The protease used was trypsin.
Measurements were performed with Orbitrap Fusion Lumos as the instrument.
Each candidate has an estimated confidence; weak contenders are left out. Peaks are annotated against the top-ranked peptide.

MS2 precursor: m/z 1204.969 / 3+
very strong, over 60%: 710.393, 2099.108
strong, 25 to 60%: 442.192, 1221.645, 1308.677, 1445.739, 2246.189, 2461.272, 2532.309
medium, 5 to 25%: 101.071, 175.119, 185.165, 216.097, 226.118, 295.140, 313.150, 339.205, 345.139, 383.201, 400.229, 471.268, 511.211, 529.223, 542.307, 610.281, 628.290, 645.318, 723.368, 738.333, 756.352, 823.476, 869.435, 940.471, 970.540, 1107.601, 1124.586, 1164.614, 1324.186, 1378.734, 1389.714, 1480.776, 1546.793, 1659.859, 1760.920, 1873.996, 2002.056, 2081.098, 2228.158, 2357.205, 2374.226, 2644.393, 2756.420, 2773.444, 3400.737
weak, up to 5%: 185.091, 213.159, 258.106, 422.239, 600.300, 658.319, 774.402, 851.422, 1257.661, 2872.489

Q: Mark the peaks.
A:
- 175.119: y1 +R
- 400.229: y3 +PQ
- 471.268: y4 +A
- 542.307: y5 +A
- 710.393: y7 +PA
- 823.476: y8 +I
- 970.540: y9 +F
- 1107.601: y10 +H
- 1164.614: y11 +G
- 1221.645: y12 +G
- 1308.677: y13 +S
- 1445.739: y14 +H
- 723.368: y14^2
- 1546.793: y15 +T
- 1659.859: y16 +L
- 1760.920: y17 +T
- 1873.996: y18 +I
- 2002.056: y20 +GA
- 2099.108: y21 +P
- 2246.189: y22 +F
- 2374.226: y23 +Q
- 2461.272: y24 +S
- 2532.309: y25 +A
- 2773.444: y27 +QL
- 2872.489: y28 +V
- 3400.737: y33
- 213.159: b2 +VI
- 383.201: y3-NH3
- 2081.098: y21-H2O
- 2228.158: y22-H2O
- 2357.205: y23-NH3
- 1257.661: y25-H2O^2
- 2756.420: y27-NH3
- 185.165: a2
- 185.091: int. PS
- 216.097: int. SQ
- 226.118: int. PQ
- 258.106: int. QE
- 295.140: int. PSQ-H2O
- 313.150: int. PSQ
- 339.205: int. PGAI
- 345.139: int. SQE
- 442.192: int. PSQE
- 529.223: int. PSQES
- 628.290: int. PSQESV
- 101.071: Imm-Q

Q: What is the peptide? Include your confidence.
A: VIPSQESVQLASQFPGAITLTHSGGHFIPAAAPQR
Confidence: 99%

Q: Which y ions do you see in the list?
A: y1, y3, y4, y5, y7, y8, y9, y10, y11, y12, y13, y14, y15, y16, y17, y18, y20, y21, y22, y23, y24, y25, y27, y28 and y33.